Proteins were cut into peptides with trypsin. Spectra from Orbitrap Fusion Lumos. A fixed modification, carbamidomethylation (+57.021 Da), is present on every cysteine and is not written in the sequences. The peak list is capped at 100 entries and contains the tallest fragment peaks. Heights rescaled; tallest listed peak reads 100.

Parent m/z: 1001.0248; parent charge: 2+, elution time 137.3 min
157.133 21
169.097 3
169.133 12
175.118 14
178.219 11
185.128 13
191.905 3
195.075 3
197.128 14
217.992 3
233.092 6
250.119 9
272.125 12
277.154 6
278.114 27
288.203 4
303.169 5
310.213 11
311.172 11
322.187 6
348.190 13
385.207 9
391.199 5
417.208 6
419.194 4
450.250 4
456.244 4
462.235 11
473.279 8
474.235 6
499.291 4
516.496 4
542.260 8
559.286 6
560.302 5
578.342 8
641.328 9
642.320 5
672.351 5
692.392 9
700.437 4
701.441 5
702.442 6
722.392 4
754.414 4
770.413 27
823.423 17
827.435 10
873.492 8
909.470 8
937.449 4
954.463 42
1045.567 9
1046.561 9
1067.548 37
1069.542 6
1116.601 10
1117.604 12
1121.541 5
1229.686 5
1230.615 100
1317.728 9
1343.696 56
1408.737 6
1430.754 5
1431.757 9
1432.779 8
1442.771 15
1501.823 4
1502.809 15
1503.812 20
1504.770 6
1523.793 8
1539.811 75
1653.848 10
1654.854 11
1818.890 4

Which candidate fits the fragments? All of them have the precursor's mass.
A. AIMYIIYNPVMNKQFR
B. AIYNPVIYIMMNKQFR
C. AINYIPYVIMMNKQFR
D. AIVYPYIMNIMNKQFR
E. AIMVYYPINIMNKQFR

Candidate B. For the b and y ions, the match counts are 7 for A, 20 for B, 12 for C, 7 for D and 7 for E.

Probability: 0.99
Peaks accounted for:
- 1230.62: y9
- 1539.81: y12
- 1343.70: y10
- 954.46: y7
- 1067.55: y8
- 770.41: y12 2+
- 278.11: internal YN
- 157.13: a2
- 823.42: y6
- 1442.77: y11
- 197.13: internal PV
- 175.12: y1
- 348.19: b3
- 185.13: b2
- 169.13: internal PV-CO
- 1654.85: y13 iso1
- 311.17: internal NPV
- 462.24: b4
- 310.21: internal PVI
- 1653.85: y13
- 827.44: y13 2+
- 641.33: b6-NH3
- 250.12: internal YN-CO
- 692.39: y5
- 473.28: internal PVIY
- 542.26: b5-NH3
- 578.34: y4
- 474.24: internal YNPV
- 559.29: b5
- 322.19: y2
- 277.15: internal IY
- 672.35: y10 2+
- 391.20: internal IYN
- 937.45: y7-NH3
- 754.41: b7-NH3
- 450.25: y3